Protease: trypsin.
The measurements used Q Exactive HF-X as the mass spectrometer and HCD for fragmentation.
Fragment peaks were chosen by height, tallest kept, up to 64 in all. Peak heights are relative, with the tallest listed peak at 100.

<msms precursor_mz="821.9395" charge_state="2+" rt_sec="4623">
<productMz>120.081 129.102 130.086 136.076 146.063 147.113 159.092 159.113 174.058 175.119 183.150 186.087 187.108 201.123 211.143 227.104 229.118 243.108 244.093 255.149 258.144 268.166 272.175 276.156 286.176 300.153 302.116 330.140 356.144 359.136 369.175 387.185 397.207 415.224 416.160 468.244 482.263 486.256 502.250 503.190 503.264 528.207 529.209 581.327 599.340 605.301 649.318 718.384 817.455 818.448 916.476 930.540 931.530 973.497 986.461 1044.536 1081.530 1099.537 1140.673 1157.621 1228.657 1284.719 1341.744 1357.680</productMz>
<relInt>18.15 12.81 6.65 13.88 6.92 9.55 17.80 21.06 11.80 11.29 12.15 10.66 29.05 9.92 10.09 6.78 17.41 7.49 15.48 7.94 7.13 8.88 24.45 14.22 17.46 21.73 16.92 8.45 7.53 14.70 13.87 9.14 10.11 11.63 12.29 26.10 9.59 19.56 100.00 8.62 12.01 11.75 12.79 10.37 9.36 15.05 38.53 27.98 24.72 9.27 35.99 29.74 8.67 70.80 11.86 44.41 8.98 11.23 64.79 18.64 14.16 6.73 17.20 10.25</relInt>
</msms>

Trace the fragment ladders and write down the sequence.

The precursor m/z of 821.9395 at charge 2+ translates to a neutral mass of 1641.864 Da.

Beginning at water plus a proton (19.018), read the y ions from the C-terminus:
y1 175.119: +156.101 = R
y? 605.301: +430.182 = residues not identified by this step
y? 718.384: +113.083 = L/I
y? 817.455: +99.071 = V
y? 930.540: +113.085 = L/I
y? 1140.673: +210.133 = perhaps L/I + P (order unknown)
y? 1284.719: +144.046 = perhaps G + S (order unknown)
y? 1341.744: +57.025 = G
Remainder from the last y ion to MH+: 301.13 = residues not identified by this step

b ladder (N-terminus first), start = proton (1.007):
b1 174.058: +173.051 = M with the terminal +42.01
b2 302.116: +128.058 = Q
b3 359.136: +57.020 = G
b4 416.160: +57.024 = G
b5 503.190: +87.030 = S

Together the steps give (+42.01)-MQGGS<210.133>LVL<430.182>R, with each open stretch written as its mass. Any L could be I.

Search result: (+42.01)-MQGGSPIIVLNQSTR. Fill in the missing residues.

- PI: calculated 210.137, observed 210.133
- NQST: calculated 430.181, observed 430.182
Total: 1641.851 Da calculated, 1641.864 Da from the precursor.

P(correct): 0.90
Labelled peaks: 146.06 is a1, 174.06 is b1, 175.12 is y1, 243.11 is int(QGG), 302.12 is b2, 330.14 is int(NQS), 359.14 is b3, 416.16 is b4, 503.19 is b5, 605.30 is y5, 718.38 is y6, 817.46 is y7, 930.54 is y8, 1140.67 is y10, 1284.72 is y12, 1341.74 is y13